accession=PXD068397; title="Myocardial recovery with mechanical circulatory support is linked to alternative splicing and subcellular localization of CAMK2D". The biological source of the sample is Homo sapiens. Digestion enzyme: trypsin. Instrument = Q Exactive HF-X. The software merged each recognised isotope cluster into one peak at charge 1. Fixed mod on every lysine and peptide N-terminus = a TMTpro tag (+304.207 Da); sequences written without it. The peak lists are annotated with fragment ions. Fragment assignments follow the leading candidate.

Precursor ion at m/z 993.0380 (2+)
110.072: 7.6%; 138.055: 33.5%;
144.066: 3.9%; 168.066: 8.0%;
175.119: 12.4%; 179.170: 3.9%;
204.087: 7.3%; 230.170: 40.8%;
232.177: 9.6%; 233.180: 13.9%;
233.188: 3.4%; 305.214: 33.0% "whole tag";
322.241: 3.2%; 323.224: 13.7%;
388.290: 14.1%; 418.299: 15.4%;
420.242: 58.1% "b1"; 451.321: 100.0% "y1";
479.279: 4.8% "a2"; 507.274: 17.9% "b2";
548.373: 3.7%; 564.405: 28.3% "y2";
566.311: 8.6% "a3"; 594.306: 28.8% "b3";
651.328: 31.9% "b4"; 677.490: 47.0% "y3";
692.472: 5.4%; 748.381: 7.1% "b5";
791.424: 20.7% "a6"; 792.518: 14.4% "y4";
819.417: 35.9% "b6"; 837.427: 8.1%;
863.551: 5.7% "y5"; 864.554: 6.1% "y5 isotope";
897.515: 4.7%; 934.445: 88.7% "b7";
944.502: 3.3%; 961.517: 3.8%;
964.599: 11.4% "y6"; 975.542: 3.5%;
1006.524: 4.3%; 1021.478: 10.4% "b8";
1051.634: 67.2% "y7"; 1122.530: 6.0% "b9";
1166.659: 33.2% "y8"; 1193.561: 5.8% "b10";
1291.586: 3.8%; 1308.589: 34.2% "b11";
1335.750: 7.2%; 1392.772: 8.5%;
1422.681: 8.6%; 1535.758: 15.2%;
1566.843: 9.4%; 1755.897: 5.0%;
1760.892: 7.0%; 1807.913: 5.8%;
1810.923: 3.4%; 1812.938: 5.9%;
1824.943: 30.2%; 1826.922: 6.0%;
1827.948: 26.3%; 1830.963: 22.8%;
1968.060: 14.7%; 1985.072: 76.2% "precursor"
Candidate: DSSGPAN[Deamidated]STADLLK
Est. probability: 99%
Alternative assignments: none close
Mods: deamidation on N7 | Chemical formula: C72[13C]14H143N17[15N]4O31 | Mass error: +0.2 ppm | Bonds covered: 13 of 13 | Measured neutral mass: 1984.061 Da